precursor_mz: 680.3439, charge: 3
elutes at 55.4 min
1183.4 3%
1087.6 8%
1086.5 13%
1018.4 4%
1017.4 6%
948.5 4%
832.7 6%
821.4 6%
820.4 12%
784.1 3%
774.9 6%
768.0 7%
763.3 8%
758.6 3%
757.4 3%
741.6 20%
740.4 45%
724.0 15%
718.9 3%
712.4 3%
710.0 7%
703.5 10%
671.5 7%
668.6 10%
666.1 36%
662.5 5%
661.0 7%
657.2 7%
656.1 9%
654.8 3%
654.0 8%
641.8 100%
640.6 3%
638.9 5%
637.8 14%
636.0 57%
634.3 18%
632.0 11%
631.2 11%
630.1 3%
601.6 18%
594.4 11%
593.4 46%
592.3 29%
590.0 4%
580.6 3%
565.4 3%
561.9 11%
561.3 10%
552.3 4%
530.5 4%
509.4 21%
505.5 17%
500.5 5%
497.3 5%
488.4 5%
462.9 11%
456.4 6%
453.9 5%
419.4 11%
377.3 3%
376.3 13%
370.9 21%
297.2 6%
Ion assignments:
376.3 y1 +K(+229.16)
505.5 y2 +E
634.3 y3 +E
763.3 y4 +E
820.4 y5 +G
948.5 y6 +Q
724.0 y10^2
456.4 b2 +(+229.16)-LL
593.4 b3 +H
297.2 b3^2
740.4 b4 +F
370.9 b4^2
419.4 b5^2 +P
462.9 b6^2 +S
703.5 b10^2
768.0 b11^2 +E
1017.4 y7-H3PO4
509.4 y7-H3PO4^2
497.3 b7-H3PO4^2
561.3 b8-H3PO4^2
590.0 b9-H3PO4^2
718.9 b11-H3PO4^2
565.4 a3
377.3 y1 M+1
594.4 b3 M+1
741.6 b4 M+1
821.4 y5 M+1
1018.4 y7-H3PO4 M+1
Peptide: (+229.16)-LLHFPSS(+79.97)QGEEEK(+229.16)
Reliability: leaning, 65%
Lower-ranked matches: (+229.16)-LLHFPS(+79.97)SQGEEEK(+229.16) (doubtful, 35%)
Positional isomers that this scan does not fully resolve.
Neutral mass: 2038.010 Da

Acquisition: This sample is of Homo sapiens origin. Recorded for this sample: strain: HEK293T; material: cells; extract: phosphopeptide enrichment (Fe-NTA); fraction: 6. Proteins were digested with trypsin. Instrument = Orbitrap Fusion Lumos; fragmentation = CID. Fragments were measured at unit resolution, so match them within 0.5 m/z.